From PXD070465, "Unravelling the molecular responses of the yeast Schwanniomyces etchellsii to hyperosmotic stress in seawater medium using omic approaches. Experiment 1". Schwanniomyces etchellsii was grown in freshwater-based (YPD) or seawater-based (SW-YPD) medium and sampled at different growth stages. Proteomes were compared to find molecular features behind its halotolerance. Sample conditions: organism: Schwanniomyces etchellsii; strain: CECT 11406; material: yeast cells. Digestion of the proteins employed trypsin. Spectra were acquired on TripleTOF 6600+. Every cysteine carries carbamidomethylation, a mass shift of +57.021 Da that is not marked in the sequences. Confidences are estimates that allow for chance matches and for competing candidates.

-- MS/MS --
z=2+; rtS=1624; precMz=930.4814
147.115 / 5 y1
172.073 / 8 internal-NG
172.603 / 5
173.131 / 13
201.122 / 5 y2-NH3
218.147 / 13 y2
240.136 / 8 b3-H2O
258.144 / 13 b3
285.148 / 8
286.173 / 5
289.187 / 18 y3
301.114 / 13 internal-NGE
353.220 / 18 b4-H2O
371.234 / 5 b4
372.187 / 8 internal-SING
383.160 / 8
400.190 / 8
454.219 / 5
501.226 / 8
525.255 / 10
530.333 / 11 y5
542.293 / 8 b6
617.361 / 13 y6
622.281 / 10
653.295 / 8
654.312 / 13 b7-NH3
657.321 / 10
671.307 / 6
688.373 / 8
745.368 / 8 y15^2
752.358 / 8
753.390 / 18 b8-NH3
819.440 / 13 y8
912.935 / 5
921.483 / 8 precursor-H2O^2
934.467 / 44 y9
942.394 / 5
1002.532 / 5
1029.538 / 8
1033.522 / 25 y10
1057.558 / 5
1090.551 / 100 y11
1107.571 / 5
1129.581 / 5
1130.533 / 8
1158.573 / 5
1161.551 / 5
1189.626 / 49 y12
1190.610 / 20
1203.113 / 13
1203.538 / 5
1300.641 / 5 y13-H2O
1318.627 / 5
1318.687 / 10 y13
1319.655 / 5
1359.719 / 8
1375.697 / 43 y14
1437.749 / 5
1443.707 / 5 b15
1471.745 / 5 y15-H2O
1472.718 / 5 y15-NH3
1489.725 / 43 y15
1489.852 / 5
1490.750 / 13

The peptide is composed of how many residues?
Its length is 19 residues.

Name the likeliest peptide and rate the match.
GISINGEVGVDMASLQAAK
Confidence: firm, 99%

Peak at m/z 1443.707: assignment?
At m/z 1443.707 the ion is b15, which denotes the first 15 residues (GISINGEVGVDMASL), charge 1+.